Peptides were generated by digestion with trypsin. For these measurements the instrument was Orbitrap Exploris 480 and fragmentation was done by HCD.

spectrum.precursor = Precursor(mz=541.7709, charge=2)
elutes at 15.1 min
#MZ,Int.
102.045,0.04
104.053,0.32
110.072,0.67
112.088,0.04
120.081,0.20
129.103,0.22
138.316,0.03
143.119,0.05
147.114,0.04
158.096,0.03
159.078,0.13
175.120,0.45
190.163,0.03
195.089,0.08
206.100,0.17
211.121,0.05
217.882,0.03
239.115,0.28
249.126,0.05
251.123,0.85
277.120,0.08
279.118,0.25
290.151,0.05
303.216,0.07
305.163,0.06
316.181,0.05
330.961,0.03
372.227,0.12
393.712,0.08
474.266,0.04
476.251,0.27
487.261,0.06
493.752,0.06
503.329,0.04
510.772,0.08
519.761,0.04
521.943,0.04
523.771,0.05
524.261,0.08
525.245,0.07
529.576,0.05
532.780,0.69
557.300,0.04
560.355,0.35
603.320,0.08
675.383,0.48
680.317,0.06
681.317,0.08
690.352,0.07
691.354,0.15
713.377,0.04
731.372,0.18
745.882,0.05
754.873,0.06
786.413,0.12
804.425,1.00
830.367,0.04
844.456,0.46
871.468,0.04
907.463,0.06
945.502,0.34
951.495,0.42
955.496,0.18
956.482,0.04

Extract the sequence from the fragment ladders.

The uncharged mass of the precursor at m/z 541.7709 (2+) is 1081.527 Da.

y series read C-terminus first; origin at water plus a proton (19.018):
y1 175.120: +156.102 = R
y2 303.216: +128.096 = K
y4 503.329: +200.113 = a gap, perhaps L/I + S, or T + V
y5 560.355: +57.026 = G
y6 675.383: +115.028 = D
y7 804.425: +129.042 = E
y8 951.495: +147.070 = F
Difference between MH+ and the last y ion: 131.04 = M

So far the sequence reads MFEDG[200.113]KR, with masses in place of the unread parts.

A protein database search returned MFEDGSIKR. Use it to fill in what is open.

The gap of 200.113 is SI, calculated 200.116.
Peptide mass: 1081.523 Da (calculated).

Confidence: 99%
Peak labels: 804.425: y7 | 251.123: a2 | 675.383: y6 | 175.120: y1 | 951.495: y8 | 560.355: y5 | 104.053: imm(M) | 476.251: y8²⁺ | 279.118: b2 | 120.081: imm(F) | 786.413: y7-H2O | 277.120: FE internal | 393.712: y7-H2O²⁺ | 303.216: y2 | 249.126: FE-CO internal | 503.329: y4 | 112.088: imm(R-NH3) | 158.096: y1-NH3